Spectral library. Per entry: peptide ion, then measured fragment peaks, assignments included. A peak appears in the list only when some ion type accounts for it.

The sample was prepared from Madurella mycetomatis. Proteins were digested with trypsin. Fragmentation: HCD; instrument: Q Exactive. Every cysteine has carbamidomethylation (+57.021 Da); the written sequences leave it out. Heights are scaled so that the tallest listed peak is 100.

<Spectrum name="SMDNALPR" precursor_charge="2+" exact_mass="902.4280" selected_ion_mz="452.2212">
<mz>157.1079 158.0921 175.1188 186.0873 191.0849 202.0824 219.0788 230.0769 247.0743 254.1611 255.1447 272.1715 299.1704 301.1144 334.1047 368.2306 385.2562 431.1250 456.2935 553.3091 570.3358 667.3506 668.3388 685.3626</mz>
<intensity>4 16 47 8 64 5 15 28 4 3 65 54 4 33 4 6 17 3 35 12 67 7 19 100</intensity>
<annotation>"y(1)-H2O" "y(1)-NH3" "y(1)" "int(NA)" "a(2)" "int(DN-CO)" "b(2)" "int(DN)" "int(MD)" "y(2)-H2O" "y(2)-NH3" "y(2)" "int(NAL)" "int(DNA)" "b(3)" "y(3)-NH3" "y(3)" "b(4)-NH3" "y(4)" "y(5)-NH3" "y(5)" "y(6)-H2O" "y(6)-NH3" "y(6)"</annotation>
</Spectrum>
Confidence: 99%

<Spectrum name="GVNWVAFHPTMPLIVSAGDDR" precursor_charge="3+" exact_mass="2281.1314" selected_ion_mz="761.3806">
<mz>157.0969 158.0919 159.0913 169.0968 175.1188 183.1490 187.1082 211.1440 235.1190 271.1395 273.1350 285.1356 290.1451 301.1306 356.1714 455.2411 462.1953 533.2325 620.2634 719.3240 832.4107 1042.5459 1240.5913 1371.6962</mz>
<intensity>20 11 32 10 70 34 29 37 19 34 15 12 100 16 20 16 14 29 85 75 30 54 14 95</intensity>
<annotation>"b(2)" "y(1)-NH3" "W immonium" "int(VS-H2O)" "y(1)" "int(PL-CO)" "int(VS)" "int(PL)" "int(HP)" "b(3)" "int(NW-CO)" "int(FH)" "y(2)" "int(NW)" "int(AFH)" "int(VAFH)" "y(4)" "y(5)" "y(6)" "y(7)" "y(8)" "y(10)" "b(11)" "y(13)"</annotation>
</Spectrum>
Confidence: 99%

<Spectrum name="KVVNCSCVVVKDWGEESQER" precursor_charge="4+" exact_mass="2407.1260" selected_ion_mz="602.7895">
<mz>171.1489 175.1188 199.1441 228.1703 232.1112 244.1290 248.0698 260.1062 275.0807 304.1621 327.2391 374.1511 424.2543 432.2196 442.2681 519.2518 630.2831 632.2828 648.2964 688.3402 777.3328 834.3575 848.3698 947.4448 1020.4369 1117.4486 1135.4664 1145.5841 1263.5599</mz>
<intensity>36 59 16 21 29 21 14 16 26 24 26 16 21 25 17 100 25 49 77 21 27 88 31 31 90 16 91 14 28</intensity>
<annotation>"int(VV-CO)" "y(1)" "int(VV)" "b(2)" "int(CV-CO)" "int(KD)" "int(CS)" "int(CV)" "int(NC)" "y(2)" "b(3)" "int(VNC)" "b(4)-NH3" "y(3)" "int(VVKD)" "y(4)" "y(5)-H2O" "y(10)++" "y(5)" "b(6)" "y(6)" "y(7)" "b(7)" "b(8)" "y(8)" "y(9)-H2O" "y(9)" "b(10)" "y(10)"</annotation>
</Spectrum>
Confidence: 99%

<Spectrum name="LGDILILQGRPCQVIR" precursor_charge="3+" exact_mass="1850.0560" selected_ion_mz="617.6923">
<mz>143.1176 158.0921 171.1125 175.1189 185.1647 199.1806 201.1232 213.1593 214.1545 227.1752 229.1178 242.1491 258.0895 286.1393 288.2029 342.2003 371.2285 386.1491 386.7085 399.2242 484.3102 485.2150 493.2702 493.7730 512.3088 557.3027 605.3308 613.8423 670.3851 726.9254 755.3851 772.4135 783.4687 840.9822 860.4896 869.4930 911.4850 968.5092 1096.5706 1209.6504 1322.7407</mz>
<intensity>7 7 16 43 6 31 31 5 7 24 14 7 5 100 4 10 24 6 6 25 6 6 9 9 11 15 5 43 57 73 7 46 23 14 13 40 9 31 21 22 5</intensity>
<annotation>"a(2)" "y(1)-NH3" "b(2)" "y(1)" "int(VI-CO)" "int(IL-CO)" "int(DI-CO)" "int(VI)" "int(LQ-CO)" "int(IL)" "int(DI)" "int(LQ)" "int(PC)" "b(3)" "y(2)" "int(DIL)" "a(4)" "int(PCQ)" "y(6)++" "b(4)" "a(5)" "int(PCQV)" "y(8)++" "y(8)++ isotope" "b(5)" "y(9)++" "y(10)-NH3++" "y(10)++" "y(11)++" "y(12)++" "y(6)-NH3" "y(6)" "y(13)++" "y(14)++" "y(15)-H2O++" "y(15)++" "y(7)-NH3" "y(8)-NH3" "y(9)-NH3" "y(10)-NH3" "y(11)-NH3"</annotation>
</Spectrum>
Confidence: 99%